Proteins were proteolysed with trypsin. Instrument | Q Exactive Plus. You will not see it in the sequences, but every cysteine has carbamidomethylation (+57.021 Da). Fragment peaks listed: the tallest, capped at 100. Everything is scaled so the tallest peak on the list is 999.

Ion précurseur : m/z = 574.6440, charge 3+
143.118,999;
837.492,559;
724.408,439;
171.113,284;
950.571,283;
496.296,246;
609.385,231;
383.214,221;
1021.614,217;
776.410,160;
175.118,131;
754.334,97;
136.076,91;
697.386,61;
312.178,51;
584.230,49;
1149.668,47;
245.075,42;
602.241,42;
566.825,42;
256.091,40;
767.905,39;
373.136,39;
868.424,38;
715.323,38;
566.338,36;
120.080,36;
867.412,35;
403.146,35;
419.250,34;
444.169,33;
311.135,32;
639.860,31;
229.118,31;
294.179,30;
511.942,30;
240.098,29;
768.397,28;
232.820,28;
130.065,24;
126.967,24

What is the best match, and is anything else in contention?
GLGTDEQAIIDILAHR
Confidence in the match: confident, 99%

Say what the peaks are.
a2 143.118
b2 171.113
y1 175.118
ID internal 229.118
DE internal 245.075
y2 312.178
DEQ internal 373.136
y3 383.214
GTDE internal 403.146
y7++ 419.250
DEQA internal 444.169
y4 496.296
y10-H2O++ 566.338
y10-NH3++ 566.825
y5 609.385
y11++ 639.860
y6 724.408
b8-H2O 754.334
y14++ 776.410
y7 837.492
b9-H2O 867.412
y8 950.571
y9 1021.614
y10 1149.668